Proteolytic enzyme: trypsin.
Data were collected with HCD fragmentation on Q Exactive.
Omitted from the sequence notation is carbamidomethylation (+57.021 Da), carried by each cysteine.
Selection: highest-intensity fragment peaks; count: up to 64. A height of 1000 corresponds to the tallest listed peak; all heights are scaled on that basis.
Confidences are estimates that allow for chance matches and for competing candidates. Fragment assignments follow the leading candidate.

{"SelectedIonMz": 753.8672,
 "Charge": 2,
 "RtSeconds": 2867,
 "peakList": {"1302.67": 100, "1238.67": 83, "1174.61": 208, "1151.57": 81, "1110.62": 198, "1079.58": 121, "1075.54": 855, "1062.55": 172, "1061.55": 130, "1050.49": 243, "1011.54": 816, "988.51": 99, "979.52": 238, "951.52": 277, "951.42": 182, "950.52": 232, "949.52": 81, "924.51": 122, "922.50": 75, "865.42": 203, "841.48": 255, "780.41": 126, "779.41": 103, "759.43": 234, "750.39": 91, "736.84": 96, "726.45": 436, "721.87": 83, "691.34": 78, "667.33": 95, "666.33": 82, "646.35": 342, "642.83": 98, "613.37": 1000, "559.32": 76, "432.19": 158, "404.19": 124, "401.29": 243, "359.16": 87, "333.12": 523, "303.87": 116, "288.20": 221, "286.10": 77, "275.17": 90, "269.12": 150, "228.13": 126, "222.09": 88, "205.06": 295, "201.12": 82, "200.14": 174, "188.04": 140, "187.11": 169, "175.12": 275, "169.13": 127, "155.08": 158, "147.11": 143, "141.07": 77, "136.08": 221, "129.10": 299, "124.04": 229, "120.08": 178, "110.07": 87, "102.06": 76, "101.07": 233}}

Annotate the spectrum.
y1 +R 175.12, y2 +L 288.20, y3 +I 401.29, y5 +PD 613.37, y6 +I 726.45, y7 +D 841.48, y8 +M(ox) 988.51, y9 +S 1075.54, y10 +V 1174.61, y11 +Q 1302.67, b2 +GM(ox) 205.06, b3 +Q 333.12, b4 +V 432.19, y8-CH4SO 924.51, y9-CH4SO 1011.54, y10-CH4SO 1110.62, y11-CH4SO 1238.67, y11-H2O²⁺ 642.83, b2-CH4SO 141.07, b3-CH4SO 269.12, a4 404.19, precursor-CH4SO²⁺ 721.87, Q immonium 101.07

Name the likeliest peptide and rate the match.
{"GM(ox)QVSM(ox)DIPDILR": 0.99}

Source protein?
Nebulette (NEBL, O76041), residues 535 to 547.